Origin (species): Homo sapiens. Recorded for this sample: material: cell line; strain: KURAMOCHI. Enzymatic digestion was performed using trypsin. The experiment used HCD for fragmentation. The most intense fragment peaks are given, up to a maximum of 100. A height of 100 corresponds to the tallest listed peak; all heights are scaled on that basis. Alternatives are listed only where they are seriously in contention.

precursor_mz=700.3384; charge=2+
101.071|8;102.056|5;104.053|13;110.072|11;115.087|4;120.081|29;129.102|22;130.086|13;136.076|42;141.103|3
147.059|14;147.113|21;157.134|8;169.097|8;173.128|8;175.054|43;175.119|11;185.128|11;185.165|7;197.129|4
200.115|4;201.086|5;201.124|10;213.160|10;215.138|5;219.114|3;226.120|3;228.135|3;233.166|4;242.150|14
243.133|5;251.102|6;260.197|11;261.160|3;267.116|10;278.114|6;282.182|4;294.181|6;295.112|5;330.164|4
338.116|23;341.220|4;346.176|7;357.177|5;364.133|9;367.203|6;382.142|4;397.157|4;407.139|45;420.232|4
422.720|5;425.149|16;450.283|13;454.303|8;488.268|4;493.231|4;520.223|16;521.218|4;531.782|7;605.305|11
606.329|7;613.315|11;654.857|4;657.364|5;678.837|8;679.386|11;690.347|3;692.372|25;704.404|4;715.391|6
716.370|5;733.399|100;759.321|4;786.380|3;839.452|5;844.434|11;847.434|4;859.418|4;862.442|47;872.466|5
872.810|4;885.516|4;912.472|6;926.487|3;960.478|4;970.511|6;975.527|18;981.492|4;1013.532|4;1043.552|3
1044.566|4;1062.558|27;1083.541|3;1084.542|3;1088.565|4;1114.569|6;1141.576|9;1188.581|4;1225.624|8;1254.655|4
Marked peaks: {"147.11": "y1", "294.18": "y2", "450.28": "y3", "733.40": "y6", "367.20": "y6 2+", "862.44": "y7", "975.53": "y8", "488.27": "y8 2+", "1062.56": "y9", "531.78": "y9 2+", "1225.62": "y10", "613.32": "y10 2+", "175.05": "b1", "338.12": "b2", "425.15": "b3", "129.10": "y1-H2O", "130.09": "y1-NH3", "715.39": "y6-H2O", "716.37": "y6-NH3", "844.43": "y7-H2O", "422.72": "y7-H2O 2+", "407.14": "b3-H2O", "520.22": "b4-H2O", "147.06": "a1", "397.16": "a3", "141.10": "int PA-CO", "169.10": "int PA", "173.13": "int SI-CO", "201.12": "int SI", "215.14": "int IE-CO", "243.13": "int IE", "251.10": "int YS", "330.16": "int SIE", "493.23": "int YSIE", "102.06": "E immonium", "104.05": "M immonium", "120.08": "F immonium", "136.08": "Y immonium"}
Best hit: (+43.01)-MYSIEPADRFK [very high, 99%]
Formula: C62H94N16O19S; Intensity explained: 63%; From protein: Ubiquitin-like modifier-activating enzyme 6 (UBA6, A0AVT1); Position in protein: 872-882; Measured neutral mass: 1398.662 Da